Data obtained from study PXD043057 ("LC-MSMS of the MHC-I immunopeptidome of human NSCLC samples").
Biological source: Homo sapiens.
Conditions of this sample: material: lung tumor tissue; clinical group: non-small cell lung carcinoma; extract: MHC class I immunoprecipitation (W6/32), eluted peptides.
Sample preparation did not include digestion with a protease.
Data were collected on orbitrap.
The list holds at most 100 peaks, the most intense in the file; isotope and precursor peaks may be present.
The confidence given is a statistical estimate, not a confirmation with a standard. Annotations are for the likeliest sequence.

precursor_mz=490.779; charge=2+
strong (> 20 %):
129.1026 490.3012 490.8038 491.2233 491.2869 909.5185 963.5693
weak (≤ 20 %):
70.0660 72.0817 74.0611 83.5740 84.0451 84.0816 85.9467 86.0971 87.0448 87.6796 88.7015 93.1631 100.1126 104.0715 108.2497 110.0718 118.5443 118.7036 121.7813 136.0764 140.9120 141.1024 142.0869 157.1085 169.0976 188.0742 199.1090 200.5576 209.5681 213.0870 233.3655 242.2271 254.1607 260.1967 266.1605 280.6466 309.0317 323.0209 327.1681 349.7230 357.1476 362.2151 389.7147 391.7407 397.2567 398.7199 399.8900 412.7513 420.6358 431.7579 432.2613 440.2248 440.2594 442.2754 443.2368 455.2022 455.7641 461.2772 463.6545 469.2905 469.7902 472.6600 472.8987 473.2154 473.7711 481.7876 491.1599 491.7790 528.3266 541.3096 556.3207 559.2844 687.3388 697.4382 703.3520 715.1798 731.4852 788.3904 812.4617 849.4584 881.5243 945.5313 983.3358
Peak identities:
260.1967  y2
397.2567  y3
697.4382  y6
812.4617  y7
909.5185  y8
169.0976  b2
849.4584  b8
703.3520  b7-H2O
141.1024  a2
70.0660  immonium P
74.0611  immonium T
84.0816  immonium K-NH3
86.0971  immonium L/I
110.0718  immonium H
Top hit: APDATKHKL
Assignment confidence: 0.99
Other contenders: none close
Mods: none | Formula: C43H73N13O13 | Calculated monoisotopic mass: 979.5451 Da | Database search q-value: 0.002 | Protein: Histidine decarboxylase (HDC, P19113) | Residues: 557-565 | Species: Homo sapiens